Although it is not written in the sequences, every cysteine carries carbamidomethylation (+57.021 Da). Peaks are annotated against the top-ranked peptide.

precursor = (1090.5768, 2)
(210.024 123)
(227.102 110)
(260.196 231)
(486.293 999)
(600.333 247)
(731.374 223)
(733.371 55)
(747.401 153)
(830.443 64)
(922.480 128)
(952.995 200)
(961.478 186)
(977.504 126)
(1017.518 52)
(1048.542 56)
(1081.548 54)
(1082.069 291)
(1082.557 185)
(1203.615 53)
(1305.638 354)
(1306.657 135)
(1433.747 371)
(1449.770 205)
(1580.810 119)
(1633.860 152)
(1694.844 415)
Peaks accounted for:
- PE internal, 227.102
- y2, 260.196
- y4, 486.293
- y5, 600.333
- y6, 731.374
- b7, 747.401
- y7, 830.443
- y17^2+, 952.995
- y8, 977.504
- b18^2+, 1017.518
- y9, 1048.542
- p-NH3^2+, 1082.069
- y11, 1305.638
- y12, 1433.747
- b13, 1449.770
- b14, 1580.810
- y14, 1633.860
- b15, 1694.844
Top candidate: FKAEASLKEQAFVMNPEIK - 0.99
Bond coverage: 12 of 18
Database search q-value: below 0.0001
From protein: Elongation factor Ts (tsf, Q88MH9)

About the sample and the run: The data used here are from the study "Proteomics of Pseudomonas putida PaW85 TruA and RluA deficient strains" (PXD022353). Origin (species): Pseudomonas putida KT2440. Recorded for this sample: strain: PaW85 (KT2440 isogenic); material: whole cells; genotype: wild type; medium: M9 glucose + casamino acids; time: mid-log phase. Cleaved with trypsin. Spectra from LTQ Orbitrap XL.